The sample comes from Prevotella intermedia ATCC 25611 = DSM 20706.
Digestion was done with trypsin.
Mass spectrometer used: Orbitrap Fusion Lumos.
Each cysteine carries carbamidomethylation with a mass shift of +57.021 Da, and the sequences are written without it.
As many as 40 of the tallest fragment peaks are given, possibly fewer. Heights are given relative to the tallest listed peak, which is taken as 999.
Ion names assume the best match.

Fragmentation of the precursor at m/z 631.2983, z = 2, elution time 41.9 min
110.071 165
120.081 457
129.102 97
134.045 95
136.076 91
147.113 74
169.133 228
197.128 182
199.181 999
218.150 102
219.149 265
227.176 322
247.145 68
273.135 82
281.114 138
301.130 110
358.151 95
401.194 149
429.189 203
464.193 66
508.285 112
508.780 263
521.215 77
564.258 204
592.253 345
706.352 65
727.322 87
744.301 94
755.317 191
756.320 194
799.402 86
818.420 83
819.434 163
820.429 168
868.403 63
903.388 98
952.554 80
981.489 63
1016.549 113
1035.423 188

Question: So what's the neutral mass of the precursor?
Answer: Neutral mass: 1260.582 Da; formula: (m/z − 1.00728) × 2.

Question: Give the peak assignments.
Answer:
ion	m/z
y1+ +D	134.045
y2+ +F	281.114
y5+ +HYY	744.301
y8+ +AGY	1035.423
b2+ +LL	227.176
b7+	818.420
b8+ +Y	981.489
a2+	199.181
int(YH-CO)	273.135
int(YH)	301.130
int(GYH)	358.151
int(AGYH)	429.189
int(YHY)	464.193
int(GYHY)	521.215
imm(H)	110.071
imm(F)	120.081
imm(Y)	136.076

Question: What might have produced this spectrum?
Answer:
  LLAGYHYYFD, 99%

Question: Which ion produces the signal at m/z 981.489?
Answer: m/z 981.489 is labelled b8+, which refers to the first 8 residues (LLAGYHYY), charge 1+.